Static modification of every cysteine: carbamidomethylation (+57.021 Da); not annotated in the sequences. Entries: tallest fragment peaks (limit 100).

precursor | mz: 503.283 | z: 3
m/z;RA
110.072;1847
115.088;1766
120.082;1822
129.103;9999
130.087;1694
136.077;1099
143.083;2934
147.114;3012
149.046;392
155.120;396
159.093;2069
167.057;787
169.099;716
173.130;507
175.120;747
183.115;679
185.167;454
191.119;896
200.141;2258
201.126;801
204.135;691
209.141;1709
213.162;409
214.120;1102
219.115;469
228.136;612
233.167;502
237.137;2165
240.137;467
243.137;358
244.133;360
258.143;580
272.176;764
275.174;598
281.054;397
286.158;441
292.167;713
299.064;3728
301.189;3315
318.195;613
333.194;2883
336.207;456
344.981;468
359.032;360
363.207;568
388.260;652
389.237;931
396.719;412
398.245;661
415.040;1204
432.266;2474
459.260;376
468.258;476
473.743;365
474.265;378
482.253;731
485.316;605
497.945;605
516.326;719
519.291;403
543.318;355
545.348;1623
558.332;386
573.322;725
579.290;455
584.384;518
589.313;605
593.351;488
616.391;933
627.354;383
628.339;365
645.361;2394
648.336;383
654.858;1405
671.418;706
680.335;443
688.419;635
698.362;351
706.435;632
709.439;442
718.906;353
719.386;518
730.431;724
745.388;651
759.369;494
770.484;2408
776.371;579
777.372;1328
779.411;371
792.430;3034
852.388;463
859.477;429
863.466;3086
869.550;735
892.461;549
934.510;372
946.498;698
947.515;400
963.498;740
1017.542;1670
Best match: AKYKASENAIVWK (very strong, 99%)
Monoisotopic mass: 1506.8195 Da | Explained intensity: 37% | Bonds covered: 12 of 12 | Protein match: AP-2 complex subunit mu (AP2M1, Q96CW1) | Location: 342-354 | Taxon: Homo sapiens
Annotated peaks:
mz,ion
129.103,y1-H2O+
130.087,y1-NH3+
136.077,imm. Y
147.114,y1+
159.093,imm. W
183.115,b2-NH3+
200.141,b2+
333.194,y2+
363.207,b3+
398.245,int(NAIV)
432.266,y3+
473.743,b9-NH3++
482.253,b9++
545.348,y4+
573.322,y10++
616.391,y5+
654.858,y11++
718.906,y12++
730.431,y6+
859.477,y7+
892.461,b8+
946.498,y8+
963.498,b9+
1017.542,y9+

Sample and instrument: Sample from Homo sapiens. The peptides result from digestion with trypsin. Peptide fragmentation: HCD.